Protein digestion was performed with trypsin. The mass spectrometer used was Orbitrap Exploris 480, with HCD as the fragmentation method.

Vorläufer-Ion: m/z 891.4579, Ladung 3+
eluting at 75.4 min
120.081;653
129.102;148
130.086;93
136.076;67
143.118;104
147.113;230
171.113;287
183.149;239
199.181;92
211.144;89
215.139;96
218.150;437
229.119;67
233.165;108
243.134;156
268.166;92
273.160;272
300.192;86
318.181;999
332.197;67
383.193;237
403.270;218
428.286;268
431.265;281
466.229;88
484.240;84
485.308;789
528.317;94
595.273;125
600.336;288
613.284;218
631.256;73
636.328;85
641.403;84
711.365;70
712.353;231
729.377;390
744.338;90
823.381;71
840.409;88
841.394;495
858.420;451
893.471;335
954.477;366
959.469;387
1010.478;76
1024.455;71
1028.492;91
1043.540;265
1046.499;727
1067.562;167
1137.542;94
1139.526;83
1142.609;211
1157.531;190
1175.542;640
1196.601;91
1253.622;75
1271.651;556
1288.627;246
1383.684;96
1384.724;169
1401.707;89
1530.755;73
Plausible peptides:
- VAFLPIGDTEVELLESTEEN[+0.9840]GPIAK, probability 99%
Modifications: deamidation on N20
Formula: C119H190N26O43
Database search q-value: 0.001
Measured neutral mass: 2671.352 Da
Residues the ladder does not order: V1-A2, G7-E10, P22-I23
Peak labels: {"147.113": "y1", "218.150": "y2", "428.286": "y4", "485.308": "y5", "600.336": "y6", "729.377": "y7", "858.420": "y8", "959.469": "y9", "1046.499": "y10", "1175.542": "y11", "1288.627": "y12", "1401.707": "y13", "1530.755": "y14", "171.113": "b2", "318.181": "b3", "431.265": "b4", "528.317": "b5", "641.403": "b6", "1043.540": "b10", "1142.609": "b11", "1271.651": "b12", "1384.724": "b13", "129.102": "y1-H2O", "130.086": "y1-NH3", "711.365": "y7-H2O", "712.353": "y7-NH3", "840.409": "y8-H2O", "841.394": "y8-NH3", "1028.492": "y10-H2O", "1157.531": "y11-H2O", "143.118": "a2", "403.270": "a4", "183.149": "LP-CO internal", "211.144": "LP internal", "215.139": "EL-CO internal", "229.119": "EV internal", "243.134": "EL internal", "268.166": "PIG internal", "332.197": "AFL internal", "383.193": "PIGD internal", "484.240": "PIGDT internal", "613.284": "PIGDTE internal", "120.081": "imm(F)"}